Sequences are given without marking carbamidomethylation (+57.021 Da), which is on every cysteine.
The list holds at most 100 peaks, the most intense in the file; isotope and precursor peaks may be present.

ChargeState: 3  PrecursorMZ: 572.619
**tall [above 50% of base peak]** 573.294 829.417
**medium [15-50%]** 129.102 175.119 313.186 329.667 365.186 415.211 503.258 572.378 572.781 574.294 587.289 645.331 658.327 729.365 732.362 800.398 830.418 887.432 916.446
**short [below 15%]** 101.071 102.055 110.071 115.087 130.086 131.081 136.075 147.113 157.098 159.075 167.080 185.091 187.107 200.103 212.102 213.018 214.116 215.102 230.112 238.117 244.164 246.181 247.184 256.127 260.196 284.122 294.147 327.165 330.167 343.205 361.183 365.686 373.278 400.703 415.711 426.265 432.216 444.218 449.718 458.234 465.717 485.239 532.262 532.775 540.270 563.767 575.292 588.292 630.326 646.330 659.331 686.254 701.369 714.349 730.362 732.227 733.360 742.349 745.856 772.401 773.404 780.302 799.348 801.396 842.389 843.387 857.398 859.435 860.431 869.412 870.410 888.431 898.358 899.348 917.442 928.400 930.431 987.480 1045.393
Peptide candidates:
1) RASGSAGAAASPSAAAAGER [99%]
Elemental formula: C67H114N26O27
Theoretical neutral mass: 1714.8347 Da
Share of listed intensity explained: 62%
From protein: Stromal interaction molecule 2 (Stim2, P83093)
Location: 26-45
Taxon: Mus musculus
Order taken from the database: R1-G7, G18-E19
What each peak is: 102.055 (E immonium), 131.081 (internal AS-CO), 157.098 (internal SP-CO), 159.075 (internal AS), 167.080 (internal SP-H2O), 175.119 (y1+), 185.091 (internal SP), 200.103 (internal AGA), 212.102 (internal AAS-H2O), 214.116 (internal AAA), 230.112 (internal AAS), 238.117 (internal ASP-H2O), 256.127 (internal ASP), 294.147 (b7++), 327.165 (internal AASP), 329.667 (b8++), 330.167 (b8++ 13C), 361.183 (y3+), 365.186 (b9++), 365.686 (b9++ 13C), 400.703 (b10++), 415.211 (y9++), 415.711 (y9++ 13C), 432.216 (y4+), 444.218 (b11++), 449.718 (y10-H2O++), 503.258 (y5+), 587.289 (b7+), 588.292 (b7+ 13C), 645.331 (y7+), 646.330 (y7+ 13C), 658.327 (b8+), 659.331 (b8+ 13C), 701.369 (a9+), 714.349 (y8-H2O+), 729.365 (b9+), 730.362 (b9+ 13C), 732.362 (y8+), 733.360 (y8+ 13C), 772.401 (a10+), 773.404 (a10+ 13C), 800.398 (b10+), 801.396 (b10+ 13C), 829.417 (y9+), 830.418 (y9+ 13C), 859.435 (a11+), 860.431 (a11+ 13C), 869.412 (b11-H2O+), 870.410 (b11-H2O+ 13C), 887.432 (b11+), 888.431 (b11+ 13C), 916.446 (y10+), 917.442 (y10+ 13C), 987.480 (y11+)

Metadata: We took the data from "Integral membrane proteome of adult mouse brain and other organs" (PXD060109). Taxon: Mus musculus. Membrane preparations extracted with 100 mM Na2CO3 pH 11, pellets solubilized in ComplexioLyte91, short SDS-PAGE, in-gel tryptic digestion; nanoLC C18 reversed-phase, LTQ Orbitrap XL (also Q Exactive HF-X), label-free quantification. Proteolysis was carried out with trypsin.